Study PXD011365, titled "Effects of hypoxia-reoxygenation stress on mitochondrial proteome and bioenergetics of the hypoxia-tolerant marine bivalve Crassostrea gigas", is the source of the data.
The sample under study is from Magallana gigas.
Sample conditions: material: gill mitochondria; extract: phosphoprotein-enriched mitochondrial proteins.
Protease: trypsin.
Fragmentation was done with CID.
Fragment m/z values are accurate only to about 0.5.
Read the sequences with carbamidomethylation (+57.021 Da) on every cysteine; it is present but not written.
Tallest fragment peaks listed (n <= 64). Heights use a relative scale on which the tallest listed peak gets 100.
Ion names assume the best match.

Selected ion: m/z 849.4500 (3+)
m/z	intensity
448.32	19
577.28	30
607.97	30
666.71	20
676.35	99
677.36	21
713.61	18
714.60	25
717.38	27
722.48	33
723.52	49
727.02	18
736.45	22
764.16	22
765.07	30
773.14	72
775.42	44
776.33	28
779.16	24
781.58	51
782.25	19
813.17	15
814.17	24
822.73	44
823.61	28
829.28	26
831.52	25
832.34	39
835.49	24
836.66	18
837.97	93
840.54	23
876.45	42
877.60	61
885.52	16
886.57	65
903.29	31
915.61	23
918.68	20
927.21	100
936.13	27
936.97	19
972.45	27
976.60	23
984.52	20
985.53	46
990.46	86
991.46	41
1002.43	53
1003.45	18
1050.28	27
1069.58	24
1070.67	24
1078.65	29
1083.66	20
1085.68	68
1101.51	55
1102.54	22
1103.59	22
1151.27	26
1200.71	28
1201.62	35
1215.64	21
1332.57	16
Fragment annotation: y4 at 448.32, y5 +E at 577.28, y6 +V at 676.35, y7 +V at 775.42, y8 +T at 876.45, y9 +N at 990.46, y10 +I at 1103.59, y12 +ND at 1332.57, y12^2+ at 666.71, y13^2+ +L at 723.52, y14^2+ +V at 773.14, y15^2+ +V at 822.73, y16^2+ +W at 915.61, y19^2+ +PQT at 1078.65, b7 at 717.38, b8 +W at 903.29, b9 +V at 1002.43, b10 +V at 1101.51, b11^2+ +L at 607.97, b13^2+ +ND at 722.48, b14^2+ +I at 779.16, b16^2+ +NT at 886.57, b17^2+ +V at 936.13, b18^2+ +V at 985.53, b19^2+ +E at 1050.28, b20^2+ +A at 1085.68, b21^2+ +M at 1151.27, b22^2+ +V at 1200.71, y9-H2O at 972.45, b9-H2O at 984.52, b16-H2O^2+ at 877.60, b18-H2O^2+ at 976.60, y6 iso1 at 677.36, y7 iso1 at 776.33, y9 iso1 at 991.46, b9 iso1 at 1003.45, b10 iso1 at 1102.54
Rank 1: VSFGPQTWVVLNDINTVVEAMVK
Reliability: confident
Modified residues: none | Formula: C116H184N28O34S | Precursor mass error: +1.2 ppm | Bonds covered: 16 of 22 | Protein match: Cytochrome P450 1A1 (CGI_10002510, K1PKR5) | Taxon: Magallana gigas | Neutral mass: 2545.328 Da | Order not fixed by the main ion series: V1-G4, P5-T7, N12-D13